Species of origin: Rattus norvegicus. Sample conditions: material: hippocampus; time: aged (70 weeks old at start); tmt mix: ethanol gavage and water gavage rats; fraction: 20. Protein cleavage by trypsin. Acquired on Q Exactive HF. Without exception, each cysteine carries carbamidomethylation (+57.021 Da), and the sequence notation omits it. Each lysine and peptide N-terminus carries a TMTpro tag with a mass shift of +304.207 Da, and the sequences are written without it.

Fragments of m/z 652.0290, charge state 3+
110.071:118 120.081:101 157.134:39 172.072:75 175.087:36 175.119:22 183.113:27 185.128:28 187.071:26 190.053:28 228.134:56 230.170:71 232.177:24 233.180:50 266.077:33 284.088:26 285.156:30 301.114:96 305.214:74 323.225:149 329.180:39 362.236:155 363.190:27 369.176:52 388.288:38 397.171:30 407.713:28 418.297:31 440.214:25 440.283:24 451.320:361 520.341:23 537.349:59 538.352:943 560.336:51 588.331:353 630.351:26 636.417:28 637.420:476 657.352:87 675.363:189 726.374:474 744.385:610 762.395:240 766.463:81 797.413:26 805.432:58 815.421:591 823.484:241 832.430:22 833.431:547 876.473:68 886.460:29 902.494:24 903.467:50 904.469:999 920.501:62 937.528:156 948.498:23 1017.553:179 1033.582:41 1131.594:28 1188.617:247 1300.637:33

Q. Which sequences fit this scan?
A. GPESSAALNGEVSK
Conf.: 99%

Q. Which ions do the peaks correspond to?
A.
157.13 → int AL-CO
172.07 → int NG
185.13 → int AL
187.07 → int GE
228.13 → int LN
285.16 → int LNG
301.11 → int NGE
305.21 → intact tag
362.24 → b1
451.32 → y1
520.34 → y2-H2O
538.35 → y2
560.34 → a3
588.33 → b3
637.42 → y3
657.35 → b4-H2O
675.36 → b4
744.39 → b5-H2O
762.40 → b5
766.46 → y4
805.43 → a6
815.42 → b6-H2O
823.48 → y5
833.43 → b6
876.47 → a7
886.46 → b7-H2O
904.47 → b7
920.50 → y6-NH3
937.53 → y6
1017.55 → b8
1033.58 → y7-NH3
1131.59 → b9
1188.62 → b10
1300.64 → b11-NH3